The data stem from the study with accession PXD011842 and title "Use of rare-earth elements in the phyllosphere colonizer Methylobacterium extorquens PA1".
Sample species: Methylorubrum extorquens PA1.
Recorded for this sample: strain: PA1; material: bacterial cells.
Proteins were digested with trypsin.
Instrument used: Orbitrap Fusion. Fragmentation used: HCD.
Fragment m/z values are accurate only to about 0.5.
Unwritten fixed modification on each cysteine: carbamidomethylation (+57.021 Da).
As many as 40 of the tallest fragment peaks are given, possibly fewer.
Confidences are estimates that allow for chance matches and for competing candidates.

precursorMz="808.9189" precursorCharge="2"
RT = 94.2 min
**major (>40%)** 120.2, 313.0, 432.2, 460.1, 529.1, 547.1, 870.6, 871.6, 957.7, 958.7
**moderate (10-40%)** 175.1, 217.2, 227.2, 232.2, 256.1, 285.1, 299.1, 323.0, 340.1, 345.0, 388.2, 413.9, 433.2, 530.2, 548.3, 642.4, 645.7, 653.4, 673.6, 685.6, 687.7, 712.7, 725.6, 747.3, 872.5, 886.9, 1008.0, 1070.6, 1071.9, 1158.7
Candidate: (pyro)-QSGGFSLSPEVLGTVR, probability 99%
Chemical formula: C71H113N19O24 | Error: +1.6 ppm | Intensity explained: 54% | Neutral mass: 1615.823 Da | Order not shown by the fragments: Q1-G3, P9-L12, G13-V15
Fragment matches:
ion	m/z
immonium F	120.2
y1	175.1
b3	256.1
a4	285.1
b4	313.0
y4	432.2
y4+i	433.2
b5	460.1
b6-H2O	529.1
b6	547.1
b7-H2O	642.4
b8	747.3
y8	870.6
y9	957.7
y10	1070.6